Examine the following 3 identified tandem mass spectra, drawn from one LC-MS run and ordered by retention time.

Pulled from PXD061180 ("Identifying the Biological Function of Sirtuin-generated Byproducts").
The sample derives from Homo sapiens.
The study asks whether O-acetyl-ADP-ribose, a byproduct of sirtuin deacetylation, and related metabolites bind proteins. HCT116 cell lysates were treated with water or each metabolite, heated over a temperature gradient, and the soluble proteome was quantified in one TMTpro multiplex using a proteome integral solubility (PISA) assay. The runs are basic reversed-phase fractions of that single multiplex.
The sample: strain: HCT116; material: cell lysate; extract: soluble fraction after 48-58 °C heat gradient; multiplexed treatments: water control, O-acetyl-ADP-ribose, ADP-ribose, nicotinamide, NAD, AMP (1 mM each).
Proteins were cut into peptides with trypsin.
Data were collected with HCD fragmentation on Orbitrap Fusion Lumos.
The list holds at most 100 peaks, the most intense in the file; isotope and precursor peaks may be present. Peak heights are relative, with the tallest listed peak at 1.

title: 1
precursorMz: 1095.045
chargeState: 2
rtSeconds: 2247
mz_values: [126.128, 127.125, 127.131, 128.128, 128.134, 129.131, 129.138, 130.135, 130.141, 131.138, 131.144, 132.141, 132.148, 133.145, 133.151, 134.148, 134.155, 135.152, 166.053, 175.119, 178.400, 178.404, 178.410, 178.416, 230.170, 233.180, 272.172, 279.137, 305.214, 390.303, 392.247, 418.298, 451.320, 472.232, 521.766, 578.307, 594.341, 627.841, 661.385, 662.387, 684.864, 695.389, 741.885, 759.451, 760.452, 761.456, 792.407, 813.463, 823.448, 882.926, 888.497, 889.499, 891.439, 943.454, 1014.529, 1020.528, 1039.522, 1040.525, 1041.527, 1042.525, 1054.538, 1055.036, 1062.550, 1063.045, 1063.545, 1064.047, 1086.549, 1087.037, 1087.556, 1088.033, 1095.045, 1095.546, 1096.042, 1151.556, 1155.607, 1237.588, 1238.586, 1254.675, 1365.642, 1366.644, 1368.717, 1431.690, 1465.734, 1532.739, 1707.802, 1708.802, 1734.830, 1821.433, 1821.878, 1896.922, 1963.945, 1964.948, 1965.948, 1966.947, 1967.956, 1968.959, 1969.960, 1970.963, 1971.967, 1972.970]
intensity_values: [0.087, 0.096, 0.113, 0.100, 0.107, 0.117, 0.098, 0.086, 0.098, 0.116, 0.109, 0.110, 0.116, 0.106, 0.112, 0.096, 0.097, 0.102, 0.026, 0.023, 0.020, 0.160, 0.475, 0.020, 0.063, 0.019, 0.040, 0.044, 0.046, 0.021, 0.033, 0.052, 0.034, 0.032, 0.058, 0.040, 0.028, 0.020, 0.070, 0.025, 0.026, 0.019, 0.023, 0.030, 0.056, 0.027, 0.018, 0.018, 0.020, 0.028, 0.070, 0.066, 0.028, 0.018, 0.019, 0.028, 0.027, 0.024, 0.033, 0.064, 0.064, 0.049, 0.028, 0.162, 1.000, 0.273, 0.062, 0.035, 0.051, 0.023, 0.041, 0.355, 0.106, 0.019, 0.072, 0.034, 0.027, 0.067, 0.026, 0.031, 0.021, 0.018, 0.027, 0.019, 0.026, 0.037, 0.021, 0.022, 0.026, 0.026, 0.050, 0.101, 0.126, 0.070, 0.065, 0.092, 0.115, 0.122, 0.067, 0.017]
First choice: [TMTpro]-STTTQTDM[Oxidation]DENILFPR (confidence 0.90)
Elemental formula: C86[13C]7H150N22[15N]2O34S | Backbone bonds with an ion: 9 of 15 | Precursor neutral mass: 2188.075 Da
Ions assigned: 1063.045 precursor-CH4SO^2+, 129.131 reporter, 132.148 reporter, 131.138 reporter, 127.131 reporter, 133.151 reporter, 132.141 reporter, 131.144 reporter, 128.134 reporter, 133.145 reporter, 135.152 reporter, 128.128 reporter, 129.138 reporter, 130.141 reporter, 134.155 reporter, 134.148 reporter, 127.125 reporter, 126.128 reporter, 130.135 reporter, 888.497 y7, 889.499 y7 13C, 305.214 intact tag, 1095.045 precursor^2+, 272.172 y2, 1237.588 b9-CH4SO, 392.247 b1, 759.451 y6, 594.341 b3, 1238.586 b9-CH4SO 13C, 1039.522 b7, 1040.525 b7 13C, 175.119 y1, 823.448 b5, 695.389 b4

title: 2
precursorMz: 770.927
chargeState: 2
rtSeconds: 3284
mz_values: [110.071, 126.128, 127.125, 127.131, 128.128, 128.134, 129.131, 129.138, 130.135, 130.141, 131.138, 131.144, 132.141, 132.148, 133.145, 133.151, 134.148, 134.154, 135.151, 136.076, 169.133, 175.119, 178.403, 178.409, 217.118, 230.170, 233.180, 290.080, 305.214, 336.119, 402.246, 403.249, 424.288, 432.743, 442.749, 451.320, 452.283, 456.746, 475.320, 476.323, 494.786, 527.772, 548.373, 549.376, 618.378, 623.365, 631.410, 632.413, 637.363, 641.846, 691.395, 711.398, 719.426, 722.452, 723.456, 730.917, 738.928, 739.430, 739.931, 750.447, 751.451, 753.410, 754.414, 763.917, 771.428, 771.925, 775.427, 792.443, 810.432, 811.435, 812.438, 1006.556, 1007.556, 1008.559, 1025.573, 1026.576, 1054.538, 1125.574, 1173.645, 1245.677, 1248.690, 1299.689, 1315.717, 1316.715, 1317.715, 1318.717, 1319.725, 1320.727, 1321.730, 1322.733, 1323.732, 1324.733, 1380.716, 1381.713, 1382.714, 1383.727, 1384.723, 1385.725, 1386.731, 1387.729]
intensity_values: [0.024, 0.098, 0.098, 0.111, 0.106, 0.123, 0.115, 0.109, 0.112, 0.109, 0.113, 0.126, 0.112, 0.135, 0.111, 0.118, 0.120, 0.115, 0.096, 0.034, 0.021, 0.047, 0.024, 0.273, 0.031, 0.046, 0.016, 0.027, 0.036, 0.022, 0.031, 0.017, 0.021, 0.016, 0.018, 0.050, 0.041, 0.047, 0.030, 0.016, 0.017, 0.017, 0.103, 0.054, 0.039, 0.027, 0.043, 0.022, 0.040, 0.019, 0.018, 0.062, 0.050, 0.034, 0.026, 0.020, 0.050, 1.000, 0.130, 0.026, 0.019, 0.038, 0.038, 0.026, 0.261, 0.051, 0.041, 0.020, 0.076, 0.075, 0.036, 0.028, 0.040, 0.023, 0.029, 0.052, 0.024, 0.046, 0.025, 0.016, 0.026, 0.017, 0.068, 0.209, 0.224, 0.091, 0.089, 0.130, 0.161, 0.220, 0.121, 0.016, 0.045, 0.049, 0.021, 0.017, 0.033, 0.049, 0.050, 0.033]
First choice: [TMTpro]-FGQIM[Oxidation]IENLR (confidence 0.90)
Elemental formula: C62[13C]7H114N16[15N]2O19S | Backbone bonds with an ion: 5 of 9 | Precursor neutral mass: 1539.839 Da
Ions assigned: 132.148 reporter, 131.144 reporter, 128.134 reporter, 134.148 reporter, 133.151 reporter, 129.131 reporter, 134.154 reporter, 131.138 reporter, 132.141 reporter, 130.135 reporter, 127.131 reporter, 133.145 reporter, 129.138 reporter, 130.141 reporter, 128.128 reporter, 127.125 reporter, 126.128 reporter, 135.151 reporter, 738.928 precursor-CH4SO^2+, 175.119 y1, 452.283 b1, 637.363 b3, 305.214 intact tag, 722.452 a4, 402.246 y3, 1025.573 y9-CH4SO, 750.447 b4, 723.456 a4 13C, 424.288 a1, 751.451 b4 13C, 403.249 y3 13C

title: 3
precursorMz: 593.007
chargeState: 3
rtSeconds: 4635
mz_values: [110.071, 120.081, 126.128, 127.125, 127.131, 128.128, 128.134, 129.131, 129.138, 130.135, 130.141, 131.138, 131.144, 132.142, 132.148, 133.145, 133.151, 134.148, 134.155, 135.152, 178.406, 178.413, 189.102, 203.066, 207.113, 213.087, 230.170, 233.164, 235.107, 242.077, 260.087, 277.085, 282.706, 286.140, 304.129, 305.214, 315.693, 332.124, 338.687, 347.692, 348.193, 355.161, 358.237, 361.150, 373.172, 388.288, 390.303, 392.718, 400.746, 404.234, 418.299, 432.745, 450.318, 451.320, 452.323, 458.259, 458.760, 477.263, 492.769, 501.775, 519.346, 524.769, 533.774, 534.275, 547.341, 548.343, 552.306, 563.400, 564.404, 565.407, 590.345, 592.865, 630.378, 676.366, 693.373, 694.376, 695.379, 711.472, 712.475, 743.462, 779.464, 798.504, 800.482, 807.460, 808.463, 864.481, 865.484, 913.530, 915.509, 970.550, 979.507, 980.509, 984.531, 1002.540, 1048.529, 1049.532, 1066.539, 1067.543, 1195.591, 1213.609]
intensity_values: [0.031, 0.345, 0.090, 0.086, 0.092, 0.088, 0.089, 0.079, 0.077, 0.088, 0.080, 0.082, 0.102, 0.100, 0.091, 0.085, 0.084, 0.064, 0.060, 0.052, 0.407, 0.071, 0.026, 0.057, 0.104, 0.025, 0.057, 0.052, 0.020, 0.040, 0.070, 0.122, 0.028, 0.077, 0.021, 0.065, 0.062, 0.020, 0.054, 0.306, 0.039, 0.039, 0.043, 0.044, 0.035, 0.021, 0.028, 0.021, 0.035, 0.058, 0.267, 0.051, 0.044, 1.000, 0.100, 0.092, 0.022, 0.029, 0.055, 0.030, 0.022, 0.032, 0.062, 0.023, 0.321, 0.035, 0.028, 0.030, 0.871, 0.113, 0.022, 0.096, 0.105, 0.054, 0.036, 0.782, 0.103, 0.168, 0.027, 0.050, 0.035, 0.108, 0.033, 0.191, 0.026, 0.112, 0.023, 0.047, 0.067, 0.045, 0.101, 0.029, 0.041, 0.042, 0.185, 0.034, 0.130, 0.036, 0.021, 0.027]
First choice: [TMTpro]-LEM[Oxidation]LGDSFLK[TMTpro] (confidence 0.99)
Elemental formula: C68[13C]14H135N13[15N]4O23S | Backbone bonds with an ion: 9 of 9 | Precursor neutral mass: 1775.999 Da
Ions assigned: 451.320 y1, 564.404 y2, 694.376 b3, 120.081 immonium F, 547.341 b2, 418.299 b1, 807.460 b4, 1048.529 b7-H2O, 711.472 y3, 1066.539 b7, 277.085 int(EM[Oxidation]), 565.407 y2 13C, 864.481 b5, 798.504 y4, 630.378 b3-CH4SO, 207.113 int(SF-CO), 695.379 b3 13C, 131.144 reporter, 979.507 b6, 132.142 reporter, 452.323 y1 13C, 127.131 reporter, 132.148 reporter, 126.128 reporter, 128.134 reporter, 128.128 reporter, 130.135 reporter, 127.125 reporter, 133.145 reporter, 133.151 reporter, 131.138 reporter, 130.141 reporter, 129.131 reporter, 129.138 reporter, 286.140 int(LGD), 260.087 int(GDS), 915.509 b6-CH4SO, 305.214 intact tag, 134.148 reporter, 134.155 reporter, 203.066 int(DS), 676.366 b3-H2O, 135.152 reporter, 743.462 b4-CH4SO, 913.530 y5, 970.550 y6, 1002.540 b7-CH4SO, 242.077 int(GDS-H2O), 348.193 int(SFL), 1067.543 b7 13C, 373.172 int(LGDS), 779.464 a4, 548.343 b2 13C, 1049.532 b7-H2O 13C, 800.482 b5-CH4SO, 477.263 y6-NH3^2+, 980.509 b6 13C, 282.706 y2^2+, 390.303 a1, 1213.609 b8, 712.475 y3 13C, 808.463 b4 13C, 865.484 b5 13C, 519.346 a2, 1195.591 b8-H2O, 235.107 int(SF)